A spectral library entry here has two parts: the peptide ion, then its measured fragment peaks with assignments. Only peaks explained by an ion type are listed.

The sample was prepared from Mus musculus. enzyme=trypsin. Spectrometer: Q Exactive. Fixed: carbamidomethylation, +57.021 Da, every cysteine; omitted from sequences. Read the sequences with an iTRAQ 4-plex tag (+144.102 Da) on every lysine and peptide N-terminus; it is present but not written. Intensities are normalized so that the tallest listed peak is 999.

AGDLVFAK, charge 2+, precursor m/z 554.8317
120.08;118 (imm(F))
145.11;351 (intact tag)
188.15;107 (a1+)
216.15;119 (b1+)
291.21;718 (y1+)
362.25;461 (y2+)
388.20;952 (b3+)
473.28;60 (a4+)
501.28;999 (b4+)
509.32;568 (y3+)
572.35;69 (a5+)
600.35;284 (b5+)
608.39;264 (y4+)
721.47;269 (y5+)
747.41;88 (b6+)
893.52;157 (y7+)
Confidence: very high

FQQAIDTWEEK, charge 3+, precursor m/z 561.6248
120.08;140 (imm(F))
145.11;180 (intact tag)
159.09;872 (imm(W))
291.21;759 (y1+)
292.18;110 (b1+)
402.25;301 (y2-H2O+)
420.24;115 (b2+)
420.26;539 (y2+)
520.30;117 (a3+)
531.29;397 (y3-H2O+)
548.29;783 (b3+)
591.34;78 (a4+)
602.31;82 (b4-NH3+)
619.33;999 (b4+)
732.42;206 (b5+)
735.38;238 (y4+)
836.43;89 (y5+)
847.44;303 (b6+)
930.48;105 (b7-H2O+)
951.45;131 (y6+)
Confidence: very high

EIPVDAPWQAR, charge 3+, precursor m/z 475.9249
145.11;290 (intact tag)
158.09;156 (y1-NH3+)
159.09;180 (imm(W))
175.12;531 (y1+)
246.16;232 (y2+)
256.14;123 (PW-CO internal)
274.15;433 (b1+)
284.14;104 (PW internal)
312.15;149 (PVD internal)
329.18;256 (y5++)
359.24;137 (a2+)
374.21;350 (y3+)
387.24;999 (b2+)
412.20;84 (PWQ internal)
484.29;117 (b3+)
560.29;740 (y4+)
568.30;93 (y10-NH3++)
583.35;113 (b4+)
657.35;814 (y5+)
698.39;407 (b5+)
728.38;147 (y6+)
843.41;124 (y7+)
Confidence: very high

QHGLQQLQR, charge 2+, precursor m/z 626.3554
110.07;478 (imm(H))
145.11;536 (intact tag)
158.09;150 (y1-NH3+)
175.12;999 (y1+)
245.17;108 (a1+)
273.17;226 (b1+)
672.38;100 (y5+)
785.47;115 (y6+)
842.48;484 (y7+)
979.54;539 (y8+)
Confidence: very high